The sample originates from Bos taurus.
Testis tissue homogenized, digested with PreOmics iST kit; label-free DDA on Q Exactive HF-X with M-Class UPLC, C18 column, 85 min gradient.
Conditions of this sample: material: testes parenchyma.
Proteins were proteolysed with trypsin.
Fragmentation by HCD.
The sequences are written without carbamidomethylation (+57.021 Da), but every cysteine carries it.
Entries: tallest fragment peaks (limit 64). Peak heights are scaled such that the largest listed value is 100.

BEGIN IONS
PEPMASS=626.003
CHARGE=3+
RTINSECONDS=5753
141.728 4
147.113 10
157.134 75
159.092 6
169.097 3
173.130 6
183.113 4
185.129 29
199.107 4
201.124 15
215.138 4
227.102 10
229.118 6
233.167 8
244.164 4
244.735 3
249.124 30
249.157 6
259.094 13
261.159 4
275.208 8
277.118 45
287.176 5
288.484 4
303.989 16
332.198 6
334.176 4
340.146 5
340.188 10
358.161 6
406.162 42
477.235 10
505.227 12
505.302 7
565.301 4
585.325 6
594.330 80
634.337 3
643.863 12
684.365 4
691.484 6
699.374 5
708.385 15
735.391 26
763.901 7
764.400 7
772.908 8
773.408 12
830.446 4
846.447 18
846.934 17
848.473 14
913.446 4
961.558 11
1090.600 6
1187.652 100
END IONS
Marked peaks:
y1 147.113
y2 275.208
y4 505.302
y5 634.337
y6 735.391
y7 848.473
y8 961.558
y9 1090.600
y10 1187.652
y10(2+) 594.330
y11(2+) 643.863
y12(2+) 708.385
y13(2+) 772.908
y14(2+) 846.447
b2 185.129
b3 332.198
y10-18(2+) 585.325
y12-18(2+) 699.374
y13-18(2+) 763.901
y13-17(2+) 764.400
a2 157.134
int(PE-28) 199.107
int(EV-28) 201.124
int(LT) 215.138
int(PE) 227.102
int(EV) 229.118
int(LF-28) 233.167
int(FE-28) 249.124
int(EE) 259.094
int(LF) 261.159
int(FE) 277.118
int(PEL) 340.188
int(EEV) 358.161
int(FEE) 406.162
int(FEEV) 505.227
y13(2+) M+1 773.408
Interpretation: ALFEEVPELLTETEKK (confidence 99%)
Mods: none; Monoisotopic mass: 1874.9877 Da; Backbone bonds with an ion: 13 of 15; From protein: Bifunctional purine biosynthesis protein ATIC (ATIC, Q0VCK0); Location: 510-525